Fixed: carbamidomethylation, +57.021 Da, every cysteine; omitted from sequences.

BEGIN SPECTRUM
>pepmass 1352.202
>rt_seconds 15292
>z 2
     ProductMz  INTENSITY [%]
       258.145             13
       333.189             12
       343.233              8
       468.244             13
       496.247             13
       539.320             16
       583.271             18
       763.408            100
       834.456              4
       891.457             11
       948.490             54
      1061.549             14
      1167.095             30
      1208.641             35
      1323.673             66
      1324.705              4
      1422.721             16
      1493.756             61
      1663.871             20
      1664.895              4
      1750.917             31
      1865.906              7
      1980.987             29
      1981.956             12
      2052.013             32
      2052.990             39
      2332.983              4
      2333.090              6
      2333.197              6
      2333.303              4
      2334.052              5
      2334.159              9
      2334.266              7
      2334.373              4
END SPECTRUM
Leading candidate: ISGLPALADDSGLAVDFLGGAPGIYSAR
Confidence in the match: favoured
Runners-up: LSGLPALADDSGLAVDFLGGAPGIYSAR [outside chance]
Observed mass: 2702.389 Da
Peaks accounted for (first sequence):
333.189 → y3 +SAR
496.247 → y4 +Y
763.408 → y7 +PGI
834.456 → y8 +A
891.457 → y9 +G
948.490 → y10 +G
1208.641 → y12 +FL
1323.673 → y13 +D
1422.721 → y14 +V
1493.756 → y15 +A
1663.871 → y17 +GL
1750.917 → y18 +S
1865.906 → y19 +D
1980.987 → y20 +D
2052.013 → y21 +A
2333.197 → y24 +PAL
1167.095 → y24(2+)
258.145 → b3 +ISG
539.320 → b6 +LPA
468.244 → internal PALAD
583.271 → internal PALADD

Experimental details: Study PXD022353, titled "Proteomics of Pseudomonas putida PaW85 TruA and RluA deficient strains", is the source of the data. Sample source (organism): Pseudomonas putida KT2440. Sample conditions: strain: PaW85 (KT2440 isogenic); material: whole cells; genotype: truA deletion; medium: M9 glucose + casamino acids; time: mid-log phase. The protein sample was treated with trypsin for digestion. The instrument used was LTQ Orbitrap XL.